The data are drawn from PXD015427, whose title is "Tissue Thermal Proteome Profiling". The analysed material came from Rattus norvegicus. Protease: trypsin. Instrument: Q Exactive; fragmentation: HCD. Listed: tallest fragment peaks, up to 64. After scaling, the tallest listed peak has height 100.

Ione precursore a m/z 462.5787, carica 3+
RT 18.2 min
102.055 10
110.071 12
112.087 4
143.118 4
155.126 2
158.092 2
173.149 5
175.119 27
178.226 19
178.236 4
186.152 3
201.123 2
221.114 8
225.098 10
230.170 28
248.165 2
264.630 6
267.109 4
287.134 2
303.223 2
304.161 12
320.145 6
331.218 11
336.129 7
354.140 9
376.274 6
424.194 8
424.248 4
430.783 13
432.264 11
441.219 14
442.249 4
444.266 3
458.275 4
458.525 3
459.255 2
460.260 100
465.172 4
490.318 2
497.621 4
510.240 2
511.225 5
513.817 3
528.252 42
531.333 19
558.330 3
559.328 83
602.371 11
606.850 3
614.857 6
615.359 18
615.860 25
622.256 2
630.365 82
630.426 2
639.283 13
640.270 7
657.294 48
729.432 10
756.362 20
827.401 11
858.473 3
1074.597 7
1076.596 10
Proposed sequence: (tmt)-TEVAVESHER - near certain, 99%
Mods: a TMT 6/10/11-plex tag on the N-terminus | Precursor error: -0.5 ppm | Matched intensity: 80% | Bond coverage: 9 of 9 | Organism: Rattus norvegicus | Residues whose order the peaks leave open: none
Peak annotations: {"E immonium": 102.055, "H immonium": 110.071, "R-NH3 immonium": 112.087, "y1-NH3": 158.092, "y1": 175.119, "y3^2+": 221.114, "internal-SH": 225.098, "cleaved tag": 230.170, "y4^2+": 264.630, "internal-HE": 267.109, "y2-NH3": 287.134, "a1": 303.223, "y2": 304.161, "y5-H2O^2+": 320.145, "b1": 331.218, "internal-ESH-H2O": 336.129, "internal-ESH": 354.140, "y3-NH3": 424.194, "a2": 432.264, "y3": 441.219, "b2-H2O": 442.249, "b2": 460.260, "y4-H2O": 510.240, "y4-NH3": 511.225, "y4": 528.252, "a3": 531.333, "b3": 559.328, "a4": 602.371, "b4": 630.365, "y5-H2O": 639.283, "y5-NH3": 640.270, "y5": 657.294, "b5": 729.432, "y6": 756.362, "y7": 827.401, "b6": 858.473}